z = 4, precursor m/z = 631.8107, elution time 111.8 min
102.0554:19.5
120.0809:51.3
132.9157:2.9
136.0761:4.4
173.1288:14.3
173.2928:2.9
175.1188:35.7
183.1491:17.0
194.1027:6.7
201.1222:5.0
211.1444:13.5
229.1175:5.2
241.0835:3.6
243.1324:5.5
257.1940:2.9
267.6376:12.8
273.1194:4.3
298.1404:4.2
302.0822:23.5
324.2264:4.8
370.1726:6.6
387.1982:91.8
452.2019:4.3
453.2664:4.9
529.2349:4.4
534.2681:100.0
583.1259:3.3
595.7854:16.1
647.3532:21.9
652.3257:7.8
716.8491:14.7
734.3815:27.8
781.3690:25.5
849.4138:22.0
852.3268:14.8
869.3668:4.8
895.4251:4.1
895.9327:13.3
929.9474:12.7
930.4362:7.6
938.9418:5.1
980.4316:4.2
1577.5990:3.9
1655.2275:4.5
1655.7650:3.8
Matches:
1) ERDQC[Carbamidomethyl]YKPILEELDSLFPDR selected as M+1: strong, 90%
Monoisotopic mass: 2522.2111 Da; Bonds covered: 13 of 19; Stretches of unproven order: E1-Q4, C5-Y6, P8-I9, P18-D19
Assignments: 534.27 -> y4, 387.20 -> y3, 120.08 -> immonium F, 175.12 -> y1, 734.38 -> y6, 781.37 -> b12++, 849.41 -> y7, 647.35 -> y5, 102.06 -> a1, 183.15 -> int. PI-CO, 595.79 -> b9++, 852.33 -> b6, 716.85 -> b11++, 173.13 -> int. SL-CO, 211.14 -> int. PI, 895.93 -> b14++ 13C, 267.64 -> y4++, 652.33 -> b10++, 930.44 -> b15-NH3++, 194.10 -> y3++, 370.17 -> y3-NH3, 243.13 -> int. LE, 229.12 -> int. LD, 938.94 -> b15++, 201.12 -> int. SL, 324.23 -> int. PIL, 529.23 -> b4, 136.08 -> immonium Y, 273.12 -> y2-NH3, 980.43 -> b7, 895.43 -> b14++

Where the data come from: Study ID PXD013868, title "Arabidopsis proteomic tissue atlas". Origin (species): Arabidopsis thaliana. Conditions of this sample: strain: Columbia-0; genotype: wild type. Digestion of the proteins employed trypsin. Instrument: Q Exactive HF; fragmentation: HCD.